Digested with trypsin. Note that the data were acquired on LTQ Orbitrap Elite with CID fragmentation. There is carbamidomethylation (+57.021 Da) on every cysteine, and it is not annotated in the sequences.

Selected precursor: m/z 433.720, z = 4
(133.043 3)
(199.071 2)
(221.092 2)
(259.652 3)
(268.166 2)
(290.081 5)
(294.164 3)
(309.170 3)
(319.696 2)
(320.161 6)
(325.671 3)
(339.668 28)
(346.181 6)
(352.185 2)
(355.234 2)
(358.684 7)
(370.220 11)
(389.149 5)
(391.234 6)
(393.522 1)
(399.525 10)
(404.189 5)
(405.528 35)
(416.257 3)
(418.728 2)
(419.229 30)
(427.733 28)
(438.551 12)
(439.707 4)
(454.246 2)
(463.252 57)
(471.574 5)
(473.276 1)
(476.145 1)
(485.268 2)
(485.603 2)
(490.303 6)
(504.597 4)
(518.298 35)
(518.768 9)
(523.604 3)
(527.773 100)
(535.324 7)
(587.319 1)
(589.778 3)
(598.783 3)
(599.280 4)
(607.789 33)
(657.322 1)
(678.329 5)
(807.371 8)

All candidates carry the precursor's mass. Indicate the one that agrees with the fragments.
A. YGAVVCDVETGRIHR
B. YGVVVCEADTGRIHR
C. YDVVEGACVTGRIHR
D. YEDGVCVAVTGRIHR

B
Ion matches (b and y): 5 for A, 20 for B, 4 for C and 3 for D.

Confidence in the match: 0.99
Labelled peaks: imm(C(cam)) 133.043, b2 221.092, int CE 290.081, y8^3 309.170, y5^2 319.696, b3 320.161, y9^3 352.185, int GVVV 355.234, y6^2 370.220, int VCE 389.149, a4 391.234, y10^3 405.528, y7-H2O^2 418.728, b4 419.229, y7^2 427.733, y11^3 438.551, y8-H2O^2 454.246, y8^2 463.252, y12^3 471.574, int CEAD 476.145, a5 490.303, y13^3 504.597, b5 518.298, y9-H2O^2 518.768, y14^3 523.604, y9^2 527.773, y10-H2O^2 598.783, y10-NH3^2 599.280, y10^2 607.789, y11^2 657.322, b6 678.329, b7 807.371